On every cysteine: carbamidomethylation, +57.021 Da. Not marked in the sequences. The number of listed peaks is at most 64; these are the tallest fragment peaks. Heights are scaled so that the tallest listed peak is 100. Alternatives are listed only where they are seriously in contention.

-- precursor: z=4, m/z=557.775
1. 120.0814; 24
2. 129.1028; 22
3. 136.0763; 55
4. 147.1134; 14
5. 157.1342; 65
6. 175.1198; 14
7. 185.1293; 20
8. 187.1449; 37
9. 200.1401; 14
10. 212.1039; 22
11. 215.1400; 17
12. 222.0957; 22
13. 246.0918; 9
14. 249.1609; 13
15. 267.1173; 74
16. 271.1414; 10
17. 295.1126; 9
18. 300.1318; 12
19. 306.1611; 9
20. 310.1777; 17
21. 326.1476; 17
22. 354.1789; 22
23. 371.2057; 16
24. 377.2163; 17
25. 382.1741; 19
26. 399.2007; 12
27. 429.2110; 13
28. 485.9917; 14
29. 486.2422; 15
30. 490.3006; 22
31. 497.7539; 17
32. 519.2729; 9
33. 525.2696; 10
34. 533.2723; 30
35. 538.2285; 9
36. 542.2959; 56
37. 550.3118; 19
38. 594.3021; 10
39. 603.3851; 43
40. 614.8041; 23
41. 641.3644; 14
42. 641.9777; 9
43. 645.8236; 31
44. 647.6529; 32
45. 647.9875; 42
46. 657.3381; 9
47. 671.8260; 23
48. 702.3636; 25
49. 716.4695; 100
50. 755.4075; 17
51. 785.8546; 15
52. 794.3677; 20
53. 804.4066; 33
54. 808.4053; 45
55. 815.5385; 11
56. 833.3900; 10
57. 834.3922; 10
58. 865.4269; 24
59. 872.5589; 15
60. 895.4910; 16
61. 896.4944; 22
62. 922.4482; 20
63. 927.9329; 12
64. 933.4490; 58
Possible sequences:
1. KGENIVNMNYAAVDRGGEYK (confidence 99%)
Mods: none
Chemical formula: C95H150N28O32S
Calculated mass: 2227.0692 Da
Explained intensity: 24%
Backbone bonds with an ion: 10 of 19
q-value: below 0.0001
Precursor neutral mass: 2227.071 Da
Peaks accounted for: 129.1028: y1-H2O+ | 136.0763: Imm-Y | 147.1134: y1+ | 310.1777: y2+ | 371.2057: int VDR | 429.2110: b4+ | 497.7539: y9++ | 525.2696: b5-NH3+ | 533.2723: y10++ | 542.2959: b5+ | 614.8041: y11++ | 641.3644: b6+ | 671.8260: y12++ | 755.4075: b7+ | 785.8546: y14-NH3++ | 794.3677: y14++
Probably co-isolated: GANGVILITTR, 2+, precursor 557.83. Ions: 175.1198: y1+ | 300.1318: b4+ | 377.2163: y3+ | 399.2007: b5+ | 490.3006: y4+ | 603.3851: y5+ | 716.4695: y6+ | 815.5385: y7+ | 872.5589: y8+

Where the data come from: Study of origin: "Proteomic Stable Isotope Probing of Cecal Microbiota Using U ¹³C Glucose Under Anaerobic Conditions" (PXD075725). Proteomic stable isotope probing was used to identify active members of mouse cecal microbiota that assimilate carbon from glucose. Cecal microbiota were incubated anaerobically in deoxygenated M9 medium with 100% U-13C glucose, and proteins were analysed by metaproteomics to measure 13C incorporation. The sample: organism: mouse cecal microbiota; treatment: 100% U-13C glucose labelling; medium: deoxygenated M9 medium with 0.3 g/L sodium thioglycolate; setting: anaerobic incubation. Cleaved with trypsin. Run on Orbitrap Fusion Lumos, fragmented with HCD.